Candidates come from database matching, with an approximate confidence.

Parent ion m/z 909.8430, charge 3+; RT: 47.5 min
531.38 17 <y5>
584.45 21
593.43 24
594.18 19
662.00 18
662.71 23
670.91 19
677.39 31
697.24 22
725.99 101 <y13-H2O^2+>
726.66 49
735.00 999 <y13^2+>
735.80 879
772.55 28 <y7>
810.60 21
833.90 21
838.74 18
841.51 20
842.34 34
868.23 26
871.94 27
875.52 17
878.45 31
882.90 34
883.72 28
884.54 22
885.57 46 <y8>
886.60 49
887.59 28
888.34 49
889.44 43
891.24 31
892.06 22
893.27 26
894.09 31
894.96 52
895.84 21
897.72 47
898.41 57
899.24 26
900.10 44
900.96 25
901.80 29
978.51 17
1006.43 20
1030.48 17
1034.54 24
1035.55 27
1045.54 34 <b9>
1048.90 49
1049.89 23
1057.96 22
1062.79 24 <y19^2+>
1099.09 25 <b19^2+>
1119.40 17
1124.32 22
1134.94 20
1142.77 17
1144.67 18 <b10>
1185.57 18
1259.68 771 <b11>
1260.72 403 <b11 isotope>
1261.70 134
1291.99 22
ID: DIVYIGLRDVDPGEHYIIKTLGIK (99%)
Modified residues: none | Elemental formula: C126H203N31O36 | Theoretical neutral mass: 2726.5007 Da | Precursor error: +2.4 ppm | Share of listed intensity explained: 50% | Bonds covered: 7 of 23 | Source protein: Arginase-1 (Arg1, Q61176) | Taxon: Mus musculus | Measured neutral mass: 2726.507 Da | Order taken from the database: D1-I5, G6-D9, P12-Y16, I18-K19, T20-K24

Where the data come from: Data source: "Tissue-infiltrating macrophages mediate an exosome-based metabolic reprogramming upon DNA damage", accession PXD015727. This sample is of Mus musculus origin. Experimental condition: run type: fraction series; material: bone marrow-derived macrophage conditioned medium; medium: serum-free medium; time: 24 hours culture; extract: SDS-PAGE gel slices, in-gel trypsin digest. Protease for the digest: trypsin. Instrument: LTQ Orbitrap. The fragment scans are low resolution (about ±0.5 m/z).